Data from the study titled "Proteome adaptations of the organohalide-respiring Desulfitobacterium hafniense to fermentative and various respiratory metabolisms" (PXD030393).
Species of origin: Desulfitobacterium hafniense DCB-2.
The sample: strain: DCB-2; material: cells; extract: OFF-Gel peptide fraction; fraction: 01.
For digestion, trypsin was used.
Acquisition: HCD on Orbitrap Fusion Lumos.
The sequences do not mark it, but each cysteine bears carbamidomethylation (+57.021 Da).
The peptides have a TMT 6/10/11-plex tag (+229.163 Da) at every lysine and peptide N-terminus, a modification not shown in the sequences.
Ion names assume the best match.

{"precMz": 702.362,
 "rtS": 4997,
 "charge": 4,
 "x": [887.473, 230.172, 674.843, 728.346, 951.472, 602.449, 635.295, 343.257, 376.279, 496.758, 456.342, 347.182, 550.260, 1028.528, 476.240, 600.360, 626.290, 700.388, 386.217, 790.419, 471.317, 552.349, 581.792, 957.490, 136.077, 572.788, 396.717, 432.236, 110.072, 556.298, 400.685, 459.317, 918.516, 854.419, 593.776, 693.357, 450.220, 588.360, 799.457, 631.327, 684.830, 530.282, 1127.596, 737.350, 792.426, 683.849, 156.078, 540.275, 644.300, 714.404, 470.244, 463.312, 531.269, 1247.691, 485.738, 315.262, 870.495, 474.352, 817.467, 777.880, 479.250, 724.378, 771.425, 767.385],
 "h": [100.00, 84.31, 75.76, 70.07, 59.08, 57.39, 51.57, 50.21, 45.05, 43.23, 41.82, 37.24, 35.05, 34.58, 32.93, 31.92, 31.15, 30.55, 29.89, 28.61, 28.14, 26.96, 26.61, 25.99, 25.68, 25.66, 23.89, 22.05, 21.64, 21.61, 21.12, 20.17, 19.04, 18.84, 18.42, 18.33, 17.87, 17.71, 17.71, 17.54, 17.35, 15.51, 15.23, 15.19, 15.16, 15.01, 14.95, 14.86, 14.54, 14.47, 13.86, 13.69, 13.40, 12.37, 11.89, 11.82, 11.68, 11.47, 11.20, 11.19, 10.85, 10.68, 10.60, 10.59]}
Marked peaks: 110.072 imm. H, 230.172 cleaved tag, 376.279 y1, 400.685 b5²⁺, 450.220 b6²⁺, 459.317 y2-CH4SO, 476.240 y6²⁺, 485.738 b7²⁺, 550.260 b8²⁺, 588.360 y3-CH4SO, 593.776 b9²⁺, 635.295 b10-H2O²⁺, 644.300 b10²⁺, 684.830 b11-H2O²⁺, 728.346 b12-H2O²⁺, 737.350 b12²⁺, 767.385 y4, 777.880 b13-H2O²⁺, 790.419 y5-CH4SO, 854.419 y5, 887.473 y6-CH4SO, 951.472 y6
Assignment: CAADH[Oxidation]VAESTVSVVALPSDEM[Oxidation]K
Probability: 70%
Observed mass: 2805.419 Da